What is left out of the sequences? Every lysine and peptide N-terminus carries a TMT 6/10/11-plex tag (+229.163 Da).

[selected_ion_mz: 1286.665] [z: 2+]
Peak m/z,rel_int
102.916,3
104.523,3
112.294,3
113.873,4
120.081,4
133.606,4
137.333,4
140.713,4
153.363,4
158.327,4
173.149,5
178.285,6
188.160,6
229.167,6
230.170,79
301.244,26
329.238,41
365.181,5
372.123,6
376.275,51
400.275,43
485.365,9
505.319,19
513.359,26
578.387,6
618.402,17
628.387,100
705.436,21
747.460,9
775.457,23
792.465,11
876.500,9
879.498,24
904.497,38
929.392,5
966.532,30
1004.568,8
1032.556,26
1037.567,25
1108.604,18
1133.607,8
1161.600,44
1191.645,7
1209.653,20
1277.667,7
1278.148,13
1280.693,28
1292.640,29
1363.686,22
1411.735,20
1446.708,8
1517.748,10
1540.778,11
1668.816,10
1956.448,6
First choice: RLEFEQEMATAASSSSLEK
Confidence: 99%
Runners-up: -
Modified residues: only the fixed ones
Intensity explained: 75%
Backbone bonds with an ion: 16 of 18
Species: Canis lupus
Fragment assignments: 120.081 is immonium F, 230.170 is tag ion, 376.275 is y1, 505.319 is y2, 618.402 is y3, 628.387 is b3, 705.436 is y4, 775.457 is b4, 792.465 is y5, 879.498 is y6, 904.497 is b5, 966.532 is y7, 1004.568 is a6, 1032.556 is b6, 1037.567 is y8, 1108.604 is y9, 1133.607 is a7, 1161.600 is b7, 1191.645 is y10-H2O, 1209.653 is y10, 1277.667 is prec-H2O²⁺, 1278.148 is prec-NH3²⁺, 1280.693 is y11, 1292.640 is b8, 1363.686 is b9, 1411.735 is y12, 1446.708 is b10-H2O, 1517.748 is b11-H2O, 1540.778 is y13, 1668.816 is y14

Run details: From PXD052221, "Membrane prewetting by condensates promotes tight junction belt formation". The origin of the sample is Canis lupus familiaris. Experimental condition: strain: MDCK-II. Protease used: trypsin. The instrument used was Orbitrap Fusion Lumos.